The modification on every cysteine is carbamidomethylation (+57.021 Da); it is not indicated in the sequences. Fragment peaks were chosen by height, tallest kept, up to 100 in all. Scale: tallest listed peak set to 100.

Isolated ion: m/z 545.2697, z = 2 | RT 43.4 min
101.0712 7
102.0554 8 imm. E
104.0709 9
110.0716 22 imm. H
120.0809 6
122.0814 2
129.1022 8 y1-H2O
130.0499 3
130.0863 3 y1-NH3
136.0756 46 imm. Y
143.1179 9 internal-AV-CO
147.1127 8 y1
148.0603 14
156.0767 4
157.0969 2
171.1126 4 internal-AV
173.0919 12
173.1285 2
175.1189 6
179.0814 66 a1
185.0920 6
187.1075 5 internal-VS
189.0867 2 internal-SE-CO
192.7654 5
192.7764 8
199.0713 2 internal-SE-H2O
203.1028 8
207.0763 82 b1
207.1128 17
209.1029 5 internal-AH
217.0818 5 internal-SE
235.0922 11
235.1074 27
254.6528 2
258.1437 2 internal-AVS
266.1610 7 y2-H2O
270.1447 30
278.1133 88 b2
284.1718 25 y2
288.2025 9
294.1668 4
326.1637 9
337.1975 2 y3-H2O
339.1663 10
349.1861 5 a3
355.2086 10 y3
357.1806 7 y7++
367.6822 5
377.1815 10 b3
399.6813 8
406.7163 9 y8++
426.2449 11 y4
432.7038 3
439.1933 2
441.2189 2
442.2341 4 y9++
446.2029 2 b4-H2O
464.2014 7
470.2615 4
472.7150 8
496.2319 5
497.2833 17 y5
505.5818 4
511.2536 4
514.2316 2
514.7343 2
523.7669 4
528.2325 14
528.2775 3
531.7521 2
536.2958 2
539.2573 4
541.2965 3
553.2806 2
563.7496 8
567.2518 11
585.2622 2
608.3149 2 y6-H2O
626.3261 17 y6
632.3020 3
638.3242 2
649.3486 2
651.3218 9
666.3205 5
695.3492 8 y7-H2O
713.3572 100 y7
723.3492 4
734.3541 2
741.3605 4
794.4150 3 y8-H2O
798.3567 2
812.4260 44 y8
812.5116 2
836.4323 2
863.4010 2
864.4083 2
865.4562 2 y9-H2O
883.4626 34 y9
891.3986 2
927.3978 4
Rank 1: (carb)-YAVSEAAAHK
Estimated confidence: 99%
Modifications: carbamylation on the N-terminus; Elemental formula: C47H72N14O16; Bonds covered: 9 of 9; Protein match: Ficolin-3 (FCN3, O75636); Order taken from the database: none

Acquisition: Source organism: Homo sapiens. Sample details: extract: depleted plasma, basic reversed-phase peptide fraction; fraction: 2. The peptides result from digestion with trypsin. Spectra were acquired by HCD fragmentation.